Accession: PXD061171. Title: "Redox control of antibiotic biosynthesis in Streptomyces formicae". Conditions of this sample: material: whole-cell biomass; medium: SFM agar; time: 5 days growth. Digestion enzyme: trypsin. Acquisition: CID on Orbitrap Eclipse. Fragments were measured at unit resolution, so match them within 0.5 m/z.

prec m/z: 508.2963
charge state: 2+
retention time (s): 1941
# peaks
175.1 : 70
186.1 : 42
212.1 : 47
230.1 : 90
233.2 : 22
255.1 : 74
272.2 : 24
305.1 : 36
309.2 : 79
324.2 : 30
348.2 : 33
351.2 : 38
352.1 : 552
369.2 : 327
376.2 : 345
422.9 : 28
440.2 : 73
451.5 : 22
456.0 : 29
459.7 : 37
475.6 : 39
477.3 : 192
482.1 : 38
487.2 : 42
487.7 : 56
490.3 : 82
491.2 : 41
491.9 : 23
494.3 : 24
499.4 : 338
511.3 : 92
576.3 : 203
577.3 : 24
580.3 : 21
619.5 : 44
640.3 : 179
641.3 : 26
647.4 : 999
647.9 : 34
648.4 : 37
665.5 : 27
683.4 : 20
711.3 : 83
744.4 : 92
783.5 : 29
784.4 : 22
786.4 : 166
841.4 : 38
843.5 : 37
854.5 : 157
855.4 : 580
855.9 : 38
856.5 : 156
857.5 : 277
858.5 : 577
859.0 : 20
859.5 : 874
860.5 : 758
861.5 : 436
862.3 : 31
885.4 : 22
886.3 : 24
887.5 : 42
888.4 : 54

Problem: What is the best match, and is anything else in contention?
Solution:
* (+304.21)-AEAAPPR (high, 99%)

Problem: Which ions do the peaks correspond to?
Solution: 175.1 -> y1, 255.1 -> y2-NH3, 272.2 -> y2, 348.2 -> a1, 351.2 -> y3-H2O, 352.1 -> y3-NH3, 369.2 -> y3, 376.2 -> b1, 440.2 -> y4, 477.3 -> a2, 487.2 -> b2-H2O, 494.3 -> y5-NH3, 499.4 -> precursor-H2O++, 511.3 -> y5, 576.3 -> b3, 577.3 -> b3 iso1, 640.3 -> y6, 641.3 -> y6 iso1, 647.4 -> b4, 744.4 -> b5, 841.4 -> b6

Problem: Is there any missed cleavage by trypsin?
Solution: Missed cleavages: none.

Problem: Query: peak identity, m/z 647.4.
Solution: That's b4 at m/z 647.4, in other words the first 4 residues (AEAA), charge 1+.

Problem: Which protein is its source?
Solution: Aminomethyltransferase (gcvT, A0A291QGS8), residues 286 to 292.